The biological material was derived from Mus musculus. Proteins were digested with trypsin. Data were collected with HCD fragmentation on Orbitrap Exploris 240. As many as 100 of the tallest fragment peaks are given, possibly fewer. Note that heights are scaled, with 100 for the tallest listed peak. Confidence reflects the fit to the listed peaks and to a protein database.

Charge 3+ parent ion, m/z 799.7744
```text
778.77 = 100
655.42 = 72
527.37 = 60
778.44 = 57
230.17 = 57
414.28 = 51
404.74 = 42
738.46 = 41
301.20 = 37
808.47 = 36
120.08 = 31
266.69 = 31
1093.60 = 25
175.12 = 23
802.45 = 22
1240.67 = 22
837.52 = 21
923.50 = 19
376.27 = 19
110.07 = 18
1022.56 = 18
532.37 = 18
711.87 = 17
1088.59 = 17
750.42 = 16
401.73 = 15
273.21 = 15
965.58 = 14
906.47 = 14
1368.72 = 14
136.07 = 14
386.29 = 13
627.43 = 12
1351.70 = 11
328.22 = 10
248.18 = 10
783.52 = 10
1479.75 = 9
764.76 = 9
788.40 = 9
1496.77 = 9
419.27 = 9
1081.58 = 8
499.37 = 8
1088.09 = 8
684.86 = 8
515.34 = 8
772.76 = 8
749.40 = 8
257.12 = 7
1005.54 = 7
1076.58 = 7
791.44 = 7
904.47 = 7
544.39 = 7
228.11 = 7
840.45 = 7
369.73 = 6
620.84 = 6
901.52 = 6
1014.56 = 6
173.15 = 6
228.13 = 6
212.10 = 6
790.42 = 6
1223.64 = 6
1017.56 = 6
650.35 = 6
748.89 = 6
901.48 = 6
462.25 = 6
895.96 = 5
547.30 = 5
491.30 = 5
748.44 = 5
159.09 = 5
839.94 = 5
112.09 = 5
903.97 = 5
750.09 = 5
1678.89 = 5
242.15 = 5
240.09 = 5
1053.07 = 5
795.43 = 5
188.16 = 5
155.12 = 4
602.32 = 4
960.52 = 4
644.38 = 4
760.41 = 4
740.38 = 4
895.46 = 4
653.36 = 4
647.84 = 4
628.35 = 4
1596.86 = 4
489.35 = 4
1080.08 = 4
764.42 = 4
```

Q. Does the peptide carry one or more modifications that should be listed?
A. Yes, as follows: a TMT 6/10/11-plex tag on the N-terminus, oxidation on M5 and a TMT 6/10/11-plex tag on K15.

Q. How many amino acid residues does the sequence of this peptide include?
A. The peptide has 16 residues.

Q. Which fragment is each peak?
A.
175.12,y1
532.37,y2
266.69,y2 2+
808.47,y4
404.74,y4 2+
923.50,y5
462.25,y5 2+
1022.56,y6
1093.60,y7
547.30,y7 2+
1240.67,y8
620.84,y8 2+
1368.72,y9
684.86,y9 2+
1496.77,y10
748.89,y10 2+
301.20,b1
414.28,b2
527.37,b3
655.42,b4
802.45,b5
901.52,b6
515.34,y2-NH3
644.38,y3-NH3
791.44,y4-NH3
906.47,y5-NH3
1005.54,y6-NH3
1076.58,y7-NH3
1223.64,y8-NH3
1351.70,y9-NH3
1479.75,y10-NH3
740.38,y10-NH3 2+
1678.89,y12-CH4SO
738.46,b5-CH4SO
837.52,b6-CH4SO
965.58,b7-CH4SO
273.21,a1
386.29,a2
499.37,a3
627.43,a4
778.44,prec-CH4SO 3+
228.13,int VQ
242.15,int LQ
257.12,int QQ
749.40,int DFEK[+229.1629]
112.09,R-NH3 immonium
120.08,F immonium
230.17,tag ion
778.77,prec-CH4SO 3+ 13C

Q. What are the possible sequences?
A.
  [+229.1629]-ALLQM[+15.9949]VQQFAVDFEK[+229.1629]R (near certain)

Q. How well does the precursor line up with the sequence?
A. Calculation gives m/z 799.7837, hence an error of -11.6 ppm.

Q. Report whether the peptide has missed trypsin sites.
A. Missed cleavage count: 1; located after K15.

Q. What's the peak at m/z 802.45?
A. The peak at m/z 802.45 belongs to b5, i.e. the first 5 residues (ALLQM), charge 1+.

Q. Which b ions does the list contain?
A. b1, b2, b3, b4, b5 and b6.